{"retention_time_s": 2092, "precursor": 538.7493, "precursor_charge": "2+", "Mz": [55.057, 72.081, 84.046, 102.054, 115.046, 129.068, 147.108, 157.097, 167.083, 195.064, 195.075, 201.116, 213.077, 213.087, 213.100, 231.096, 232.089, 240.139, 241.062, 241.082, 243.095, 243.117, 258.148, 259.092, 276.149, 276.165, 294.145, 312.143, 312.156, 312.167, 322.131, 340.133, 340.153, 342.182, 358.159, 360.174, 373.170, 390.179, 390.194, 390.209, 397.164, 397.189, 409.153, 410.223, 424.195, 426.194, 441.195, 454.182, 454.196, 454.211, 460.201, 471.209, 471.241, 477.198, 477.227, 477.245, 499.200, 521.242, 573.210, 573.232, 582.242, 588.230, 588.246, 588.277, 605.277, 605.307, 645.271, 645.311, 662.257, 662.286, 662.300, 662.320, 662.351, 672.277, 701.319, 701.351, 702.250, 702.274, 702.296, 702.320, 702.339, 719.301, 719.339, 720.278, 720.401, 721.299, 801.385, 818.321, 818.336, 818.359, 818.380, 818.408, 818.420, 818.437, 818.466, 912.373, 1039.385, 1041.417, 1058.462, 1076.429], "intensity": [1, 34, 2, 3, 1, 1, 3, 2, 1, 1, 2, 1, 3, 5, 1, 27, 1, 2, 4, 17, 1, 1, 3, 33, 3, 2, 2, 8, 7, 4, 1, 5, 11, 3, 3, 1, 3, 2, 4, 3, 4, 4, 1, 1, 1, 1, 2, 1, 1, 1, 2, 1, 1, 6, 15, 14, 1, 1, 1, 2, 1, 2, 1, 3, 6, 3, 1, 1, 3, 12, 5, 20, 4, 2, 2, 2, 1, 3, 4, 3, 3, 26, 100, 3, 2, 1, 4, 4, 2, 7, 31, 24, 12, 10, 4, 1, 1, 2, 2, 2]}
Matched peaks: y1 at 147.108; y2 at 276.149; y3 at 390.194; y4 at 477.227; y5 at 605.277; y6 at 662.320; y7 at 719.339; y7²⁺ at 360.174; y8 at 818.408; b2 at 259.092; b3 at 358.159; y2-H2O at 258.148; y3-NH3 at 373.170; y4-NH3 at 460.201; y5-NH3 at 588.277; y5-H2O²⁺ at 294.145; y6-NH3 at 645.271; y7-H2O at 701.319; y7-NH3 at 702.296; y8-NH3 at 801.385; b2-H2O at 241.082; b3-H2O at 340.153; b4-H2O at 397.164; b5-H2O at 454.196; b6-H2O at 582.242; b9-H2O at 912.373; a1 at 102.054; a2 at 231.096; internal VG at 157.097; immonium V at 72.081; immonium E-H2O at 84.046
ID: EEVGGQSNEK
Confidence: secure
Molecular formula: C42H69N13O20; Calculated monoisotopic mass: 1075.4782 Da; Precursor mass error: +5.4 ppm; Cleavages seen: 8 of 9; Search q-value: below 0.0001; Protein: Large ribosomal subunit protein uL16 (rplP, A5VLJ8); Location: 135-144; Residues whose order the peaks leave open: none

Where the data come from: Sample details: organism: Lactobacillus reuteri; strain: ATCC 23272; material: cell pellet; time: 60 h growth; medium: MRS broth, anaerobic. Proteolytic enzyme: trypsin. Mass spectrometer used: TripleTOF 5600.